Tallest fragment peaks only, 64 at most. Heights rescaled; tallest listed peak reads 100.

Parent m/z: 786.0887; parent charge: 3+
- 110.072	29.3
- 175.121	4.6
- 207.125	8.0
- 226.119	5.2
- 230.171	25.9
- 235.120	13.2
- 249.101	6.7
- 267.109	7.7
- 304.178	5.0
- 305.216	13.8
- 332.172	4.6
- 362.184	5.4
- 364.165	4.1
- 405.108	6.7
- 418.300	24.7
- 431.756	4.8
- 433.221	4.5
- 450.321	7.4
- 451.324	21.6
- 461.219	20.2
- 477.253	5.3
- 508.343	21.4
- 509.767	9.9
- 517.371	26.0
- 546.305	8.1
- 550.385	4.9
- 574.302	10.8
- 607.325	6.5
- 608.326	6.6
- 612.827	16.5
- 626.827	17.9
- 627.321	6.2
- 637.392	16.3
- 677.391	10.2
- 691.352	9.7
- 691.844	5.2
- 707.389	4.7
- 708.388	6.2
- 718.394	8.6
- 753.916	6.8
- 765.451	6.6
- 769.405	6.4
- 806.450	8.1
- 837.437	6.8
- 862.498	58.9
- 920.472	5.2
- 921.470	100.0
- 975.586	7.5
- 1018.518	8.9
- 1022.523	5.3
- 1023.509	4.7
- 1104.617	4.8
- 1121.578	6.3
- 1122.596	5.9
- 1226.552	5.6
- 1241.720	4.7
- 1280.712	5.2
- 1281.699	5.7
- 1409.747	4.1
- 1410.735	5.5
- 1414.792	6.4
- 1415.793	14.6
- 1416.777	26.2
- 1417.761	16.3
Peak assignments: 921.470 b5; 862.498 y5; 110.072 imm. H; 517.371 b2; 418.300 b1; 451.324 y1; 508.343 y2; 461.219 internal PPHE; 626.827 b8(2+); 612.827 y8-NH3(2+); 1417.761 y10-H2O; 637.392 y3; 305.216 whole tag; 235.120 internal PH; 574.302 internal PPHEL; 677.391 b3; 691.352 b9(2+); 1018.518 b6; 718.394 y10(2+); 806.450 b4; 207.125 internal PH-CO; 267.109 internal HE; 975.586 y6; 405.108 internal C[+57.0215]ED; 249.101 internal HE-H2O; 765.451 y4; 477.253 internal PHEL; 226.119 internal PQ; 431.756 y5(2+); 1104.617 y7; 332.172 internal PPH; 364.165 internal PHE
Rank 1: [+304.2071]-LVC[+57.0215]EDPPHELPQEGK[+304.2071] (0.99)
Calculated mass: 2355.2390 Da | Bonds covered: 13 of 14 | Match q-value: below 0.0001 | Observed mass: 2355.244 Da | Order not shown by the fragments: P7-H8

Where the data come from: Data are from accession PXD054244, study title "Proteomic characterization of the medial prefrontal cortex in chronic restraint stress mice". The origin of the sample is Mus musculus. Proteolytic enzyme: trypsin. The experiment used Orbitrap Fusion Lumos as its mass spectrometer.